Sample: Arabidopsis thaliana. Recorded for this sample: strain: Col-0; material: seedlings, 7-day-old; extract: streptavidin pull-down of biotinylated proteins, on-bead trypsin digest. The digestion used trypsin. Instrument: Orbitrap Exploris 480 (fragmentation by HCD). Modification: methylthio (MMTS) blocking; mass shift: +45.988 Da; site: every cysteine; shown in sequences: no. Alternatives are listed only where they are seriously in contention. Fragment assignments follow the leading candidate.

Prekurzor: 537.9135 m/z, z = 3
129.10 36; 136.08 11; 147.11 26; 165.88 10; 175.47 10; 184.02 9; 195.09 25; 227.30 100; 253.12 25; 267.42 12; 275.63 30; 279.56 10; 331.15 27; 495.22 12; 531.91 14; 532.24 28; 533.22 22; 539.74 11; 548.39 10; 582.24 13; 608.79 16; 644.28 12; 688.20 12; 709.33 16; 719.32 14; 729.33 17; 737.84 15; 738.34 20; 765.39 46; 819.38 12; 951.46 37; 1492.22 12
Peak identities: 147.11 y1, 765.39 y6, 951.46 y8, 608.79 y10^2, 709.33 y12^2, 737.84 y13^2, 195.09 b2, 533.22 b5, 331.15 b6^2, 129.10 y1-18, 729.33 y13-17^2, 531.91 parent-18^3, 532.24 parent-17^3, 136.08 imm(Y), 738.34 y13^2 isotope
Top candidate: HGNSHQGEPRDYSK
Probability: 99%
Formula: C66H98N24O24
Share of listed intensity explained: 53%
Cleavages seen: 7 of 13
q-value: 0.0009
Measured neutral mass: 1610.719 Da
Order not fixed by the main ion series: N3-S4, G7-E8, P9-S13